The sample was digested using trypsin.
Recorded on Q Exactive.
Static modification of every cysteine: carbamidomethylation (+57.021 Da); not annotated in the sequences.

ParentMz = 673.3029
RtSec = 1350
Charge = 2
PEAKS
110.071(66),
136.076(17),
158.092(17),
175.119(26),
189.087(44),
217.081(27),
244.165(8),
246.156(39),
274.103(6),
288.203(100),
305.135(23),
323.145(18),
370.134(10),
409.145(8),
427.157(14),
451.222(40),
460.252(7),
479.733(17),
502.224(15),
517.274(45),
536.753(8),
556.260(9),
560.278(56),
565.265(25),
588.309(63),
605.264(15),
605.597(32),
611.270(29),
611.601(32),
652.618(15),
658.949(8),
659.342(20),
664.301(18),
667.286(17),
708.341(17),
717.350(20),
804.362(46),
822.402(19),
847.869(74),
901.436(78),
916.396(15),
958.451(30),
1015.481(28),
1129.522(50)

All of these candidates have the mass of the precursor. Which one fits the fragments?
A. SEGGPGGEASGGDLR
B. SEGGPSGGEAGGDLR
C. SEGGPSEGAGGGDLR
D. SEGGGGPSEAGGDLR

The peptide is SEGGGGPSEAGGDLR (D). Looking at matched b and y ions, we get 10 for A, 12 for B, 10 for C and 16 for D.

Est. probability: 0.99
Peaks accounted for: 158.092 is y1-NH3, 175.119 is y1, 189.087 is a2, 217.081 is b2, 274.103 is b3, 288.203 is y2, 370.134 is b5-H2O, 427.157 is b6-H2O, 451.222 is y9^2, 460.252 is y4, 479.733 is y10^2, 517.274 is y5, 536.753 is y12^2, 556.260 is y13-H2O^2, 565.265 is y13^2, 588.309 is y6, 664.301 is parent-H2O^2, 717.350 is y7, 901.436 is y9, 958.451 is y10, 1015.481 is y11, 1129.522 is y13